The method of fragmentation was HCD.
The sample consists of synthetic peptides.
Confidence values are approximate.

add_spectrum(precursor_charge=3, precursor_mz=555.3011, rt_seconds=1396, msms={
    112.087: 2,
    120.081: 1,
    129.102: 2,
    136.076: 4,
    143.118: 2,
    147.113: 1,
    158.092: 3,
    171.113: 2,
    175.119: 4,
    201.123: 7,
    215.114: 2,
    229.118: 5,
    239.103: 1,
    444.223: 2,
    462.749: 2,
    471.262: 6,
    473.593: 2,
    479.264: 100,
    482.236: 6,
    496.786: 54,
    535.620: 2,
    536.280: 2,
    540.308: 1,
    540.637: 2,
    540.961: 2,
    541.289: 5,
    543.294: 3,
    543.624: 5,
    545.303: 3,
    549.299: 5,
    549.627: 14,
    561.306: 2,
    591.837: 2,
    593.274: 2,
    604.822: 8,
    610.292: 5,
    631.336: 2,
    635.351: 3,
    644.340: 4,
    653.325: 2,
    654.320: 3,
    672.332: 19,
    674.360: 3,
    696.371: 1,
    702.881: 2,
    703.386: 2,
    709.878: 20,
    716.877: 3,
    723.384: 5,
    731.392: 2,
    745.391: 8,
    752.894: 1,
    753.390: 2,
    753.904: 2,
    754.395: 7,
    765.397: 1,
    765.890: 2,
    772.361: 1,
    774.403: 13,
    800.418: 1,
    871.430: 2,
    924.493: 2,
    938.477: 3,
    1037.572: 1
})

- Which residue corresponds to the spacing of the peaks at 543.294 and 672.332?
  Gap of 129.038 observed, consistent with residue mass 129.043 for glutamate (E).

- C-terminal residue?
  Arginine, written R.

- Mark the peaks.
    175.119 y1
  482.236 y4
  610.292 y5
  723.384 y6
  496.786 y8++
  561.306 y9++
  604.822 y10++
  479.264 y12+++
  229.118 b2
  543.294 b5
  672.332 b6
  471.262 b8++
  591.837 b10++
  635.351 b11++
  716.877 b12++
  745.391 b13++
  158.092 y1-NH3
  215.114 y2-NH3
  593.274 y5-NH3
  674.360 y11-NH3++
  709.878 y12-NH3++
  774.403 y13-NH3++
  654.320 b6-H2O
  924.493 b8-NH3
  462.749 b8-NH3++
  1037.572 b9-NH3
  201.123 a2
  644.340 a6
  549.299 precursor-H2O+++
  549.627 precursor-NH3+++
  444.223 internal EARS
  112.087 imm(R-NH3)
  136.076 imm(Y)

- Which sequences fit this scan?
  VEARSELRLQSYGR (confidence 0.99)